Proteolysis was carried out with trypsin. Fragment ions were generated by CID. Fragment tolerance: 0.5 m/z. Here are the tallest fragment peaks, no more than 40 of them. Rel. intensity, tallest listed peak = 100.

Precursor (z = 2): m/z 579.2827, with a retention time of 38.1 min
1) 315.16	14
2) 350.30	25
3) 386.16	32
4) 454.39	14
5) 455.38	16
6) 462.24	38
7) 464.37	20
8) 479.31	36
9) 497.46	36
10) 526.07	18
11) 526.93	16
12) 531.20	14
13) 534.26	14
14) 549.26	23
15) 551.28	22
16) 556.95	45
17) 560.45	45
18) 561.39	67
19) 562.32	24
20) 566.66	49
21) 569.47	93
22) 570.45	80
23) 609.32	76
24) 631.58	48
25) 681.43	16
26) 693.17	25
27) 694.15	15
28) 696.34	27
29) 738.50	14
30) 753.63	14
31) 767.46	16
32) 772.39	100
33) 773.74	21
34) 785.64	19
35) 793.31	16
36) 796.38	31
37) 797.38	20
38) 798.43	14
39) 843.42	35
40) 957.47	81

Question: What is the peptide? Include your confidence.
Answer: SLNAYFSNNK (confidence 0.99)

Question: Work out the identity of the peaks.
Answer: 315.16: b3; 386.16: b4; 462.24: y4; 479.31: y8 2+; 531.20: b5-H2O; 549.26: b5; 609.32: y5; 696.34: b6; 772.39: y6; 843.42: y7; 957.47: y8